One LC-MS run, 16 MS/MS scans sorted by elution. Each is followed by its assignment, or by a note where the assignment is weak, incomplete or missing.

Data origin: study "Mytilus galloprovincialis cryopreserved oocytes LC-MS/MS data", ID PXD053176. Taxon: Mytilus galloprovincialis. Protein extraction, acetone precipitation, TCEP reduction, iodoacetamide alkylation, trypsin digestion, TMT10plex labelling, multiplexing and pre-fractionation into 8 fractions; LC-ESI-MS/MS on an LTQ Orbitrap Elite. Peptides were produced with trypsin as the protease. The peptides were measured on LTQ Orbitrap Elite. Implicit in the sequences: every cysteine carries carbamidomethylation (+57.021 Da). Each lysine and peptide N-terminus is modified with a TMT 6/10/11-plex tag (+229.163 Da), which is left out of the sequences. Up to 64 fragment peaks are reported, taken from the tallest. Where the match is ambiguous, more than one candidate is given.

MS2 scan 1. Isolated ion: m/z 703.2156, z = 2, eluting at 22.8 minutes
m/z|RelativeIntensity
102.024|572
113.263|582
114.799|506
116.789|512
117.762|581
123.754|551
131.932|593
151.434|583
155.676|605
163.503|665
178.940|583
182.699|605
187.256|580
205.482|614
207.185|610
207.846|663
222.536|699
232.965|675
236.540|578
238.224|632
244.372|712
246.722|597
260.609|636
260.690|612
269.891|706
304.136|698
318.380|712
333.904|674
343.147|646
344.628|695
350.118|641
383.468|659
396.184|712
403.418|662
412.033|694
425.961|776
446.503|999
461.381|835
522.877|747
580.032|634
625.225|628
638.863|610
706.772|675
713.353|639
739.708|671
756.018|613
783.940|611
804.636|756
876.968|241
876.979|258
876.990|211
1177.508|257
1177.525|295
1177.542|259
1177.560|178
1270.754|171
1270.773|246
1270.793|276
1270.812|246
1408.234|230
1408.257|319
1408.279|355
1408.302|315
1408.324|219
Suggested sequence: not identified

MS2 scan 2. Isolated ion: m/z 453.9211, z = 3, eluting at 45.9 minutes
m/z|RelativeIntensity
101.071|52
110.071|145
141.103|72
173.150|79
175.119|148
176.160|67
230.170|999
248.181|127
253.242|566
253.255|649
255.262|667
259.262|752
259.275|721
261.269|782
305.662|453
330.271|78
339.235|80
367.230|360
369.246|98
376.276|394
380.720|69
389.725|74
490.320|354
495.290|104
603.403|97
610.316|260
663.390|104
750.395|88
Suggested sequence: HQDM(ox)INK (90%)
Formula: C52[13C]8H100N14[15N]2O17S
Calculated mass: 1358.7382 Da
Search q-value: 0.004
Annotated peaks: 230.17 is whole tag; 305.66 is b3++; 376.28 is y1+; 367.23 is b1+; 490.32 is y2+; 610.32 is b3+; 110.07 is H immonium; 495.29 is b2+; 603.40 is y3+; 339.24 is a1+; 101.07 is Q immonium

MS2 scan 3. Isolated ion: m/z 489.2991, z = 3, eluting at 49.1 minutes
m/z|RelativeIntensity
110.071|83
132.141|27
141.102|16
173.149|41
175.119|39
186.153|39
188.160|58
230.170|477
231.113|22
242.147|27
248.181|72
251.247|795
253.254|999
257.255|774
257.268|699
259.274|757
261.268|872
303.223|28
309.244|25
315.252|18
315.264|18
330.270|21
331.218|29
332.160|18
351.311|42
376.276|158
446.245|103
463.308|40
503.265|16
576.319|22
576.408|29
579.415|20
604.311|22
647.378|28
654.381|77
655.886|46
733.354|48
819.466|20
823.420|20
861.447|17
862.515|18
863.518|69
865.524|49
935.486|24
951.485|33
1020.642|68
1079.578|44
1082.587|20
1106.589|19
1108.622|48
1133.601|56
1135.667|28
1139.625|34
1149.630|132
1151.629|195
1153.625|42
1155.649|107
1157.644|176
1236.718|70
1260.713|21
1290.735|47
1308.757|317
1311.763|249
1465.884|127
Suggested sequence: TDGTEKK (90%)
Formula: C55[13C]12H115N12[15N]3O20
Calculated mass: 1464.8756 Da
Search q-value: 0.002
Annotated peaks: 230.17 is whole tag; 376.28 is y1+; 1465.88 is precursor+; 446.25 is b2+; 1020.64 is y5+; 733.35 is b5+; 331.22 is b1+; 1135.67 is y6+; 303.22 is a1+; 576.32 is a4+; 604.31 is b4+; 503.27 is b3+

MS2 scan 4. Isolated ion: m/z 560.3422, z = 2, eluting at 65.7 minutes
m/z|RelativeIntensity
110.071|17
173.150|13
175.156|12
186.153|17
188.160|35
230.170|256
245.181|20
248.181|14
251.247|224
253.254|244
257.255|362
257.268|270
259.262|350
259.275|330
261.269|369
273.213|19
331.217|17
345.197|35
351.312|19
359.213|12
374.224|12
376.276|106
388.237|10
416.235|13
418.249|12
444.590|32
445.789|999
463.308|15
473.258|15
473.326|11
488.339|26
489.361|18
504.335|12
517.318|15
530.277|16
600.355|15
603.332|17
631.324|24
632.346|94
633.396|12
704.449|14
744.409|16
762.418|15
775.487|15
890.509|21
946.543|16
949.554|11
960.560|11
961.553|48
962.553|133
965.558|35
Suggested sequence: DATGGLK (60%)
Annotated peaks: 230.17 is whole tag; 376.28 is y1+; 345.20 is b1+; 631.32 is b5+; 489.36 is y2+; 603.33 is a5+; 744.41 is b6+; 775.49 is y6+; 704.45 is y5+; 416.24 is b2+; 388.24 is a2+

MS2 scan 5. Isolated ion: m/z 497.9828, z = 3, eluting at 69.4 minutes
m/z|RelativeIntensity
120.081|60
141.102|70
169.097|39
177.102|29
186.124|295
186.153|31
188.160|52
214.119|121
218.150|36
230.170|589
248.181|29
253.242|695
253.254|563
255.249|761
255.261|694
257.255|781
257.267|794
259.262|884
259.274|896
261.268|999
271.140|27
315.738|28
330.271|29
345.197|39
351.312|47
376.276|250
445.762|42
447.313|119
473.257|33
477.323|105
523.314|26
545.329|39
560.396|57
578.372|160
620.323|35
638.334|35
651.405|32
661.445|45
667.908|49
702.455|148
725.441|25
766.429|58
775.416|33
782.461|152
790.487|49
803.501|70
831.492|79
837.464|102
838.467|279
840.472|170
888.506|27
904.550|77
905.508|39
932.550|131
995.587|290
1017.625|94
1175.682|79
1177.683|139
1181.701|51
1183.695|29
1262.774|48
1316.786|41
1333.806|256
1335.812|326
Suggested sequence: DKETLAK (85%)
Formula: C58[13C]12H121N12[15N]3O19
Calculated mass: 1490.9277 Da
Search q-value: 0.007
Annotated peaks: 230.17 is whole tag; 376.28 is y1+; 702.46 is b2+; 932.55 is b4+; 447.31 is y2+; 831.49 is b3+; 904.55 is a4+; 803.50 is a3+; 560.40 is y3+; 790.49 is y5+; 661.45 is y4+; 345.20 is b1+; 523.31 is b5++

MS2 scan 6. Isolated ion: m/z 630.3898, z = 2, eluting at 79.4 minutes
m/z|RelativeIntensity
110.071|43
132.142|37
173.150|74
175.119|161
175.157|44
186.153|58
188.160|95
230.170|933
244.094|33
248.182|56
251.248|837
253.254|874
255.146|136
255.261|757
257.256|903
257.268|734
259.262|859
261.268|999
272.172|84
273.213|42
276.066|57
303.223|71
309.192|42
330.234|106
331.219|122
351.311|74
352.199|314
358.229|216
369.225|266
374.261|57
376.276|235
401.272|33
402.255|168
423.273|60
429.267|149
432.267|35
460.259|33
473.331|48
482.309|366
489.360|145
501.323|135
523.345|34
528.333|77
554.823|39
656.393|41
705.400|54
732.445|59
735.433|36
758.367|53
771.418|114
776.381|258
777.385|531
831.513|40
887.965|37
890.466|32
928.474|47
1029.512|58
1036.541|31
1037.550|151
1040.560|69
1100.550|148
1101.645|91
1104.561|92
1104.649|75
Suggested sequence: QAVQDLK (80%)
Annotated peaks: 230.17 is whole tag; 376.28 is y1+; 358.23 is b1+; 429.27 is b2+; 489.36 is y2+; 771.42 is b5+; 330.23 is a1+; 528.33 is b3+; 732.45 is y4+; 656.39 is b4+; 831.51 is y5+; 401.27 is a2+
Probably mixed in: TAVCDIPPR, 2+, precursor 629.35. Ions: 175.12 is y1+; 272.17 is y2+; 369.23 is y3+; 402.26 is b2+; 482.31 is y4+; 501.32 is b3+; 776.38 is b5+

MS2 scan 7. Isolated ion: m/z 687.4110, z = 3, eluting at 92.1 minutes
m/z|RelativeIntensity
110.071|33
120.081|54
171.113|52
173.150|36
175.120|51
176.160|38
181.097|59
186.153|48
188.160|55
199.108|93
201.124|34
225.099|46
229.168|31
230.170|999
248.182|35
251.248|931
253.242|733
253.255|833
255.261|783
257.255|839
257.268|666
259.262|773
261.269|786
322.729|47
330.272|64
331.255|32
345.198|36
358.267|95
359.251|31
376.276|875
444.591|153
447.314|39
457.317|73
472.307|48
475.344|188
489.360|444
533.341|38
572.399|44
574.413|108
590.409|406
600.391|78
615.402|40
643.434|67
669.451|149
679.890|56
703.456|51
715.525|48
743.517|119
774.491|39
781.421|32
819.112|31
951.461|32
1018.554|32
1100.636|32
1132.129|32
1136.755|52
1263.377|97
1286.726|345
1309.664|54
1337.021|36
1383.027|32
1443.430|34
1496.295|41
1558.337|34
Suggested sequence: KGVVAEEDAEVVK (95%)
Formula: C83[13C]12H161N18[15N]3O28
Calculated mass: 2059.2134 Da
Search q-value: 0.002
Annotated peaks: 230.17 is whole tag; 376.28 is y1+; 1286.73 is b8+; 475.34 is y2+; 743.52 is b3+; 574.41 is y3+; 358.27 is y1-H2O+; 457.32 is b5++; 703.46 is y4+; 715.53 is a3+; 322.73 is b2++; 774.49 is y5+; 1018.55 is y7+; 359.25 is y1-NH3+

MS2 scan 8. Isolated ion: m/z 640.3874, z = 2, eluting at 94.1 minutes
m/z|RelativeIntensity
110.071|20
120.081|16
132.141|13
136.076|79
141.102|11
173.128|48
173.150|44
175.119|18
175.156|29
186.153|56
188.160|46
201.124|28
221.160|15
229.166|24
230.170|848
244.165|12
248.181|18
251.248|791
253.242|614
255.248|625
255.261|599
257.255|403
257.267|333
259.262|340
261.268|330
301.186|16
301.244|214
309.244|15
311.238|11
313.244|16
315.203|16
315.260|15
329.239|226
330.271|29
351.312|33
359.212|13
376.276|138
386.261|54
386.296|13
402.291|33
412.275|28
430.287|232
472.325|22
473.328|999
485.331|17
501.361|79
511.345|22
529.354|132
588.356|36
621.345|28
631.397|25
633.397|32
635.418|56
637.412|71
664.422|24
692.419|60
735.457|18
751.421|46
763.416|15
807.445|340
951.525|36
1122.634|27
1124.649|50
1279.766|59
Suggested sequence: VTVYDPK (90%)
Formula: C54[13C]8H100N10[15N]2O16
Calculated mass: 1278.7589 Da
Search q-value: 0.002
Annotated peaks: 473.33 is y2+; 230.17 is whole tag; 807.45 is b5+; 430.29 is b2+; 329.24 is b1+; 301.24 is a1+; 376.28 is y1+; 529.35 is b3+; 501.36 is a3+; 136.08 is Y immonium; 692.42 is b4+; 1279.77 is precursor+; 751.42 is y4+; 588.36 is y3+; 402.29 is a2+; 412.28 is b2-H2O+; 664.42 is a4+; 511.35 is b3-H2O+

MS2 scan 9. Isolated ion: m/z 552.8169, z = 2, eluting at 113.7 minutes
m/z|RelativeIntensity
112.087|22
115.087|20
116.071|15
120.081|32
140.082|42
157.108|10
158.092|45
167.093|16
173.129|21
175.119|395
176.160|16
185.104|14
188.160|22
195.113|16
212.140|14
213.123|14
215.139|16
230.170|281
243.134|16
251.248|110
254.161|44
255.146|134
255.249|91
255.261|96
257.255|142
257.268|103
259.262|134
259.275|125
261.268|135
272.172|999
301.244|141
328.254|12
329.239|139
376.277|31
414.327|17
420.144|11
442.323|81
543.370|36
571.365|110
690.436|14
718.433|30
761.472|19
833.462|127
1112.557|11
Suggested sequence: VLEFDPR (85%)
Formula: C48[13C]4H82N11[15N]O14
Calculated mass: 1103.6178 Da
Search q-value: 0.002
Annotated peaks: 272.17 is y2+; 175.12 is y1+; 230.17 is whole tag; 301.24 is a1+; 329.24 is b1+; 255.15 is y2-NH3+; 833.46 is b5+; 571.37 is b3+; 442.32 is b2+; 158.09 is y1-NH3+; 254.16 is y2-H2O+; 543.37 is a3+; 120.08 is F immonium; 718.43 is b4+; 112.09 is R-NH3 immonium; 414.33 is a2+; 243.13 is internal-LE; 215.14 is internal-LE-CO; 690.44 is a4+; 157.11 is y1-H2O+

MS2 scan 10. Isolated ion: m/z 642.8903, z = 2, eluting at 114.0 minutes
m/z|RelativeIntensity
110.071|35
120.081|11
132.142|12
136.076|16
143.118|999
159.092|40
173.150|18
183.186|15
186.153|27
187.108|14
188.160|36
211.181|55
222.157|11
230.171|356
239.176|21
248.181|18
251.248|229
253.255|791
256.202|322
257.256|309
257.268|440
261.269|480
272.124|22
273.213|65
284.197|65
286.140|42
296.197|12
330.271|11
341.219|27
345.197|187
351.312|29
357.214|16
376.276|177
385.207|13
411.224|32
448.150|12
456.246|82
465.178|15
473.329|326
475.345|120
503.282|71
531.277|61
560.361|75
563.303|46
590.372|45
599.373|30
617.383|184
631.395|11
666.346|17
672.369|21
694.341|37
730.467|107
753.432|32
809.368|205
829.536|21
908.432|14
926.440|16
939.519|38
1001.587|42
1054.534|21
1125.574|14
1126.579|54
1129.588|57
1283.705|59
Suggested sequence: not identified

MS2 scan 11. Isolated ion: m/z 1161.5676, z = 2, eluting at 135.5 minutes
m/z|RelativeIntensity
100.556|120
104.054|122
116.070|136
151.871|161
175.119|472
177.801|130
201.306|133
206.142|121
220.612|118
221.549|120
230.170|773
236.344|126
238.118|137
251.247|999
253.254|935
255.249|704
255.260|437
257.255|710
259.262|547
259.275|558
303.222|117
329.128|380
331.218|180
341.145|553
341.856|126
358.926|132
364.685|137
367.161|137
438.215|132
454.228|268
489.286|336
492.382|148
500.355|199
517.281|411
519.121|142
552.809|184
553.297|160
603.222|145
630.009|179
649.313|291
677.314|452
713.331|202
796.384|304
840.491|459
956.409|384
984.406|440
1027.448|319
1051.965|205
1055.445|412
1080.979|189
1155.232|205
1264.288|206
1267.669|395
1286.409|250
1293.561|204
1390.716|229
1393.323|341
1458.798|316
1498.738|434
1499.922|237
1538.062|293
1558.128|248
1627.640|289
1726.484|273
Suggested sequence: TGECFCAPACVPGGEIVLR (98%)
Formula: C96[13C]4H161N26[15N]O30S3
Calculated mass: 2321.1169 Da
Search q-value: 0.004
Annotated peaks: 230.17 is whole tag; 341.15 is internal-PGGE; 175.12 is y1+; 840.49 is y8+; 677.31 is b4+; 984.41 is b6+; 1498.74 is y14+; 1055.45 is b7+; 517.28 is b3+; 1267.67 is y12+; 956.41 is a6+; 329.13 is internal-CAP; 489.29 is a3+; 1027.45 is a7+; 649.31 is a4+; 454.23 is internal-PGGEI; 500.36 is y4+; 331.22 is b1+; 553.30 is internal-PGGEIV; 303.22 is a1+

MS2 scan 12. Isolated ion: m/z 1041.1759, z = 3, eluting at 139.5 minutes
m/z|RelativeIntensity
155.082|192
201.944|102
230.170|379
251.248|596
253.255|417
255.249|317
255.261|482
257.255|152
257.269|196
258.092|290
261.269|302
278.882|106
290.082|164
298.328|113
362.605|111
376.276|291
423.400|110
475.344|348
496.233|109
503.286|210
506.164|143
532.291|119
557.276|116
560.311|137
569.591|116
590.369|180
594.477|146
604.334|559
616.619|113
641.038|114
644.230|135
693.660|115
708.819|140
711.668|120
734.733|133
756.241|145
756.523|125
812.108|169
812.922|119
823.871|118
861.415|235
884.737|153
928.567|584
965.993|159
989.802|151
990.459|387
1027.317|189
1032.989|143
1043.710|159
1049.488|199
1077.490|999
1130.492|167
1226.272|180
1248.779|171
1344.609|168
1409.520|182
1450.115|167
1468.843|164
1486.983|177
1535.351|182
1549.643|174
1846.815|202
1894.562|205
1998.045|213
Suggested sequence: LCTPCESPCEEQIVTCPGLADVK (90%)
Formula: C125[13C]8H219N31[15N]2O44S4
Calculated mass: 3120.5006 Da
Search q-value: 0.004
Annotated peaks: 1077.49 is b7+; 928.57 is y7+; 604.33 is b3+; 990.46 is b6+; 230.17 is whole tag; 475.34 is y2+; 376.28 is y1+; 861.42 is b5+; 503.29 is b2+; 590.37 is y3+; 644.23 is internal-PCEEQ

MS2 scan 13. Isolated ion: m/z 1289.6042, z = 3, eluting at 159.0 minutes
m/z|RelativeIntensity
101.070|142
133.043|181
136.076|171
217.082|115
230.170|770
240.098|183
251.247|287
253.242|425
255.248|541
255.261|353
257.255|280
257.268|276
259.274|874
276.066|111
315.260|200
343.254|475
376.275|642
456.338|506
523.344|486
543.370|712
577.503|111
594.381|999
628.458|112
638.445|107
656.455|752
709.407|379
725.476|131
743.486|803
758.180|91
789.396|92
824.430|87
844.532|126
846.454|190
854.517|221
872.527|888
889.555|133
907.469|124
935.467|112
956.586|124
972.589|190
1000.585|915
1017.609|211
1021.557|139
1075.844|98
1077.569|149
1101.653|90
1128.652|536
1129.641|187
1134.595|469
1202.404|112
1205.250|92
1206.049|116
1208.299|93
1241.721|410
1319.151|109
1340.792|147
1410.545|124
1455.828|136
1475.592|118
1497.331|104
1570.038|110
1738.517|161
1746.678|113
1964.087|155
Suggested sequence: LLSLSEQQLVDCSGDYGNEGCNGGLM(ox)DDAFK (99%)
Formula: C156[13C]8H258N40[15N]2O59S3
Calculated mass: 3865.7851 Da
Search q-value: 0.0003
Annotated peaks: 594.38 is y3+; 1000.59 is b7+; 872.53 is b6+; 743.49 is b5+; 230.17 is whole tag; 656.46 is b4+; 543.37 is b3+; 376.28 is y1+; 1128.65 is b8+; 456.34 is b2+; 523.34 is y2+; 343.25 is b1+; 1134.60 is y9-CH4SO+; 1241.72 is b9+; 709.41 is y4+; 854.52 is b6-H2O+; 315.26 is a1+; 972.59 is a7+; 133.04 is C(cam) immonium; 136.08 is Y immonium; 1077.57 is y8-CH4SO+; 1340.79 is b10+; 101.07 is Q immonium; 1455.83 is b11+; 725.48 is b5-H2O+; 844.53 is a6+; 907.47 is y6-CH4SO+; 217.08 is internal-SE; 628.46 is a4+; 276.07 is internal-DC; 638.45 is b4-H2O+; 824.43 is y5+

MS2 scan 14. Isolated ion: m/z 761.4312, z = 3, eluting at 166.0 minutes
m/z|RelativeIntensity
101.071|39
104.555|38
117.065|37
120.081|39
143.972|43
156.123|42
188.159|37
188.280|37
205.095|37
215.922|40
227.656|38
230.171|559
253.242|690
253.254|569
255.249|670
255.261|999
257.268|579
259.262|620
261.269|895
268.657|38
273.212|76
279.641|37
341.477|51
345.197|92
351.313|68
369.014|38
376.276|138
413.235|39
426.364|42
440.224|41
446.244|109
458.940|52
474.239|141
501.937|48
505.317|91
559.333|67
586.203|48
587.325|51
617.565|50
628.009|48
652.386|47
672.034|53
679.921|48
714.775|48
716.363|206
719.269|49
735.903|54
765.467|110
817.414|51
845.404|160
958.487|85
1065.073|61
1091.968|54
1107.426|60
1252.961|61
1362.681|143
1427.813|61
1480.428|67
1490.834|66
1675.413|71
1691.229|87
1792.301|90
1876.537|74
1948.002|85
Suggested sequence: DELEELSKDLFEK (90%)
Formula: C94[13C]12H171N18[15N]3O33
Calculated mass: 2281.2662 Da
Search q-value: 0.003
Annotated peaks: 230.17 is whole tag; 716.36 is b4+; 845.40 is b5+; 474.24 is b2+; 376.28 is y1+; 765.47 is y4+; 446.24 is a2+; 345.20 is b1+; 505.32 is y2+; 958.49 is b6+; 559.33 is a3+; 817.41 is a5+; 587.33 is b3+; 652.39 is y3+; 120.08 is F immonium

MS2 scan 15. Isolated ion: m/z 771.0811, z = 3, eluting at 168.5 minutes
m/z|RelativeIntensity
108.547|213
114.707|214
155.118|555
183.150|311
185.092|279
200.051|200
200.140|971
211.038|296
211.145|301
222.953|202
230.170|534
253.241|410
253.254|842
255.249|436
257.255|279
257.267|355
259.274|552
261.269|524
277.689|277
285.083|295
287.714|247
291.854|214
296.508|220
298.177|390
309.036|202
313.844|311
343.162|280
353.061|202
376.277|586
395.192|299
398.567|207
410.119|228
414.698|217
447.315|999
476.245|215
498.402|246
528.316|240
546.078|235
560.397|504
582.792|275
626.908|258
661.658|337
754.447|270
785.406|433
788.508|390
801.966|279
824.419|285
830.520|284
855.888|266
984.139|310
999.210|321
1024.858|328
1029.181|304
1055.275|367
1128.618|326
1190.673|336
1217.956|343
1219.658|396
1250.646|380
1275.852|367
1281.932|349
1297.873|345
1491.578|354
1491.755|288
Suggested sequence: none found

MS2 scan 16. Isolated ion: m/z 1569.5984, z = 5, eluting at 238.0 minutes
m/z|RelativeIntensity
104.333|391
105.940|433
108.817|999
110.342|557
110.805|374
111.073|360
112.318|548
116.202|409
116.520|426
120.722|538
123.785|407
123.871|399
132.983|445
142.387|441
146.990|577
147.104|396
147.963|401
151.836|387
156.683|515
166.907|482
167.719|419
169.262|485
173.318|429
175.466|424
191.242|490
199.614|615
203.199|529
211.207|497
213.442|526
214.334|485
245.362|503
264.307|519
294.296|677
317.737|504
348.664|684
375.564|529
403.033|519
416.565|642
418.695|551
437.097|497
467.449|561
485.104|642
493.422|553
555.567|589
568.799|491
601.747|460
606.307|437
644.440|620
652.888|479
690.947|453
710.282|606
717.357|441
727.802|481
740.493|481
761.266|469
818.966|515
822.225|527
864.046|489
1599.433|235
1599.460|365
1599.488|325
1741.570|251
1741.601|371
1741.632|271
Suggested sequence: not identified